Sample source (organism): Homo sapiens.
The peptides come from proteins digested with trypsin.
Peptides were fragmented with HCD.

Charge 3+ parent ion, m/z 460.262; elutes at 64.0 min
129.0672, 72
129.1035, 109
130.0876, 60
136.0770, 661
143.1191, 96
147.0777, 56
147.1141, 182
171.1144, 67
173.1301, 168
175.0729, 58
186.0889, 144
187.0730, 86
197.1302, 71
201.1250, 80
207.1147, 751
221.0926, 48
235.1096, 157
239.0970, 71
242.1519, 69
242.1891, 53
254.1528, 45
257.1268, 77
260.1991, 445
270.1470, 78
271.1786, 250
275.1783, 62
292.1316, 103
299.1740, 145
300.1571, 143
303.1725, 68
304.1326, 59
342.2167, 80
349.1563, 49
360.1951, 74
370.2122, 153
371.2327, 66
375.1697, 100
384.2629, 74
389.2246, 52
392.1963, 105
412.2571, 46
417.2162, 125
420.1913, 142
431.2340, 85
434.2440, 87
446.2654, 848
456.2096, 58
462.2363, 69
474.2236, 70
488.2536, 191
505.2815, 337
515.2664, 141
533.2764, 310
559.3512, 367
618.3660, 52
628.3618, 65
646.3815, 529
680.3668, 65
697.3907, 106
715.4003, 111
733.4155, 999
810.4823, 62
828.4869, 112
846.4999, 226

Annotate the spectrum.
147.1141,y(1) +K
260.1991,y(2) +L
446.2654,y(4) +GE
559.3512,y(5) +I
646.3815,y(6) +S
733.4155,y(7) +S
846.4999,y(8) +L
235.1096,b(2) +AY
292.1316,b(3) +G
420.1913,b(5) +AG
533.2764,b(6) +L
129.1035,y(1)-18
130.0876,y(1)-17
242.1891,y(2)-18
371.2327,y(3)-18
715.4003,y(7)-18
828.4869,y(8)-18
515.2664,b(6)-18
207.1147,a(2)
392.1963,a(5)
505.2815,a(6)
129.0672,internal GA
143.1191,internal GL-28
147.0777,internal SS-28
171.1144,internal GL
173.1301,internal LS-28
175.0729,internal SS
186.0889,internal GAG
187.0730,internal GE
201.1250,internal LS
221.0926,internal YG
242.1519,internal AGL
299.1740,internal GAGL
300.1571,internal IGE
349.1563,internal YGAG
136.0770,imm Y

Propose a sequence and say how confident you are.
AYGAGLLSSIGELK, probability 99%

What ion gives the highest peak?
m/z 733.4155 is y(7): the last 7 residues (SSIGELK), charge 1+.

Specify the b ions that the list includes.
b2, b3, b5 and b6.

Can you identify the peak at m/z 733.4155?
You are looking at y(7) at m/z 733.4155, which corresponds to the last 7 residues (SSIGELK), charge 1+.